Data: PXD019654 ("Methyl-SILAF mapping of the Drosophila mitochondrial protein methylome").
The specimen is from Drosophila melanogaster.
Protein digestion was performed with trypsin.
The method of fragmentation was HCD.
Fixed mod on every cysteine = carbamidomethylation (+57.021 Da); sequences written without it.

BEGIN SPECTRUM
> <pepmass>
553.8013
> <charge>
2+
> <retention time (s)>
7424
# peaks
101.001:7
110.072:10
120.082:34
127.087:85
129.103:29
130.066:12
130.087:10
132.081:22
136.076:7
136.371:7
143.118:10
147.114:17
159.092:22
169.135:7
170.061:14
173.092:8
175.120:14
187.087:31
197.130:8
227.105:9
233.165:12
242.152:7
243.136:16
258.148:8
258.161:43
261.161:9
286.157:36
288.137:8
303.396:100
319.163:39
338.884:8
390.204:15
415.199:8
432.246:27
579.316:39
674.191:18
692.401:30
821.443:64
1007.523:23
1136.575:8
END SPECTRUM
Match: VWEIFIGDK
Match confidence: confident
Error: +6.5 ppm; Matched intensity: 54%; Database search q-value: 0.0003; Source protein: Glycine N-methyltransferase (Gnmt, Q9VG42); Location: 33-41; Precursor neutral mass: 1105.588 Da; Order not shown by the fragments: G7-D8
Annotation:
* 120.082 = F immonium
* 129.103 = y(1)-18
* 130.087 = y(1)-17
* 147.114 = y(1)
* 159.092 = W immonium
* 233.165 = internal IF-28
* 243.136 = internal EI
* 258.161 = a(2)
* 261.161 = internal IF
* 286.157 = b(2)
* 319.163 = y(3)
* 390.204 = internal EIF
* 415.199 = b(3)
* 432.246 = y(4)
* 579.316 = y(5)
* 692.401 = y(6)
* 821.443 = y(7)
* 1007.523 = y(8)